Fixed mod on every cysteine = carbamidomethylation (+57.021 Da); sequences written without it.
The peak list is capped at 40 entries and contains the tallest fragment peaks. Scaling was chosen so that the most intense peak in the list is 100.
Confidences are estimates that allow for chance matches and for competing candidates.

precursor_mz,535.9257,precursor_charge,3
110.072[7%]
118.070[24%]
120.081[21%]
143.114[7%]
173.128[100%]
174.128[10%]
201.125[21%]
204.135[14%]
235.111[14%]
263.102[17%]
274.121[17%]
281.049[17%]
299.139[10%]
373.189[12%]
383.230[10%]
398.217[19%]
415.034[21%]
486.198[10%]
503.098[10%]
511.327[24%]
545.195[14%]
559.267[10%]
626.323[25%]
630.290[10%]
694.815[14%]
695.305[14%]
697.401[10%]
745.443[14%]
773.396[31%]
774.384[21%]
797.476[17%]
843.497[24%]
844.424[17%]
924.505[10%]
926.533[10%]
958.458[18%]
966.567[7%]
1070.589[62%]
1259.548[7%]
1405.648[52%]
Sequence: SLFDANNAFLDNHK
Conf.: 90%
Modified residues: none
Molecular formula: C71H104N20O23
Monoisotopic mass: 1604.7583 Da
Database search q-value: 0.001
Protein: N-terminal acetyltransferase A complex auxiliary subunit NAA15-like (LOC101494830, A0A1S2YMC2)
Species: Cicer arietinum
Measured neutral mass: 1604.755 Da
Interpreted peaks: {"Imm-H": 110.072, "Imm-F": 120.081, "a2": 173.128, "b2": 201.125, "int. FD": 263.102, "y3": 398.217, "y5": 626.323, "b6-H2O": 630.290, "y12-NH3²⁺": 694.815, "y6": 773.396, "y7": 844.424, "y8": 958.458, "y12": 1405.648}

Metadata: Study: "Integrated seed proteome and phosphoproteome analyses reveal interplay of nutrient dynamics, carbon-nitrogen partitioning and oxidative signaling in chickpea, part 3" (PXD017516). Species: Cicer arietinum. Phosphoproteome study of chickpea seeds across three sequential developmental phases (nutrient synthesis, accumulation and utilization), spanning the photoheterotrophic developing seed to mature and germinating seeds. TiO2-enriched phosphopeptides from each phase were analysed in triplicate. Proteolysis: trypsin. The data come from TripleTOF 6600.